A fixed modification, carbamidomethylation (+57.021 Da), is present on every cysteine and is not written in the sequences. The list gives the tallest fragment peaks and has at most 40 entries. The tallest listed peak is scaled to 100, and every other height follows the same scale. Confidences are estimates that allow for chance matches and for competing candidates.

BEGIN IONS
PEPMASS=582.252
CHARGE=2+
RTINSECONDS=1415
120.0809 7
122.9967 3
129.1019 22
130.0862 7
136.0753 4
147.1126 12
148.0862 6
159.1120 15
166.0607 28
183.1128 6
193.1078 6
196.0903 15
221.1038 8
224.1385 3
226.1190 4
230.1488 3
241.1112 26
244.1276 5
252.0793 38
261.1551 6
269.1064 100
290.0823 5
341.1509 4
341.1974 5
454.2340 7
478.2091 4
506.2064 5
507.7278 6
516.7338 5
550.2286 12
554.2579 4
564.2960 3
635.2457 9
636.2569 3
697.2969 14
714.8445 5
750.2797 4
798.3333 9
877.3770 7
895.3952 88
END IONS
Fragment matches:
147.1126: y1 +K
261.1551: y2 +N
550.2286: y4 +CE
697.2969: y5 +F
895.3952: y7 +PT
516.7338: y8^2 +H
269.1064: b2 +MH
129.1019: y1-H2O
130.0862: y1-NH3
244.1276: y2-NH3
507.7278: y8-H2O^2
241.1112: a2
290.0823: int. CE
506.2064: int. PTFC
635.2457: int. PTFCE
120.0809: immonium F
Rank 1: MHPTFCENK - 0.99
PTMs: only the fixed ones | Chemical formula: C49H74N14O15S2 | Calculated mass: 1162.4900 Da | Cleavages seen: 6 of 8 | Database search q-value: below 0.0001 | Protein match: C-type lectin domain family 1 member B (CLEC1B, Q9P126) | Taxon: Homo sapiens | Measured neutral mass: 1162.489 Da | Order taken from the database: P3-T4, C6-E7

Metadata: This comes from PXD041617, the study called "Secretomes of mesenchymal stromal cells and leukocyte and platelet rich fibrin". The specimen is from Homo sapiens. Recorded for this sample: material: L-PRF conditioned medium; extract: conditioned medium, 3 kDa ultrafiltration. Enzyme: trypsin. Peptides were fragmented with HCD and the spectra were recorded on LTQ Orbitrap Elite.